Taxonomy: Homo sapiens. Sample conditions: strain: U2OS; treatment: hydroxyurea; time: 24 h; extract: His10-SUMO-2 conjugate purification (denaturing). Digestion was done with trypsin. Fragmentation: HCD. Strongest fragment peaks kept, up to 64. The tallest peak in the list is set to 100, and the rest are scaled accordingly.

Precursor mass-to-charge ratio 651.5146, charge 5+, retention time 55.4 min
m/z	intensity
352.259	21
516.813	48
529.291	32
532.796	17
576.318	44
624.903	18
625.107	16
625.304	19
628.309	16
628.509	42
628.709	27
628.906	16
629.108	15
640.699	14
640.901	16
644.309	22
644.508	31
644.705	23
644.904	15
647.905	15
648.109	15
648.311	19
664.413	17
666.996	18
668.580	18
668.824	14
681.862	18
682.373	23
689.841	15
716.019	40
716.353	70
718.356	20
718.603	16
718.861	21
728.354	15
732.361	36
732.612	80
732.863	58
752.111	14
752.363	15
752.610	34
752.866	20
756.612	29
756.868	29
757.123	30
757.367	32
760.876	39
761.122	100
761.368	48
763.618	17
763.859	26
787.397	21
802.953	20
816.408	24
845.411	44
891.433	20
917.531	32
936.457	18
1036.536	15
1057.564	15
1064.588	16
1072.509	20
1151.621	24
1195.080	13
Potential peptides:
1) DPNGPTHSSTLFVRDDGSSMSFYVRPSPAK picked at isotope +1 [0.85]
PTMs: none
Formula: C141H214N40O47S
Calculated monoisotopic mass: 3251.5306 Da
Protein match: Telomeric repeat-binding factor 2-interacting protein 1 (TERF2IP, Q9NYB0)
Protein's organism: Homo sapiens
Order not shown by the fragments: P2-H7, T10-L11, V13-M20, Y23-K30
Interpreted peaks:
716.353 y(19)(3+) 13C
845.411 y(23)(3+)
576.318 y(10)(2+)
628.509 y(29)(5+) 13C
716.019 y(19)(3+)
917.531 y(8)
628.709 y(29)(5+) 13C2
1151.621 y(10)
816.408 y(22)(3+)
787.397 y(21)(3+)
648.311 precursor-NH3(5+) 13C2
666.996 y(18)(3+)
532.796 y(9)(2+)
1064.588 y(9)
628.906 y(29)(5+) 13C3
628.309 y(29)(5+)
647.905 precursor-NH3(5+)
648.109 precursor-NH3(5+) 13C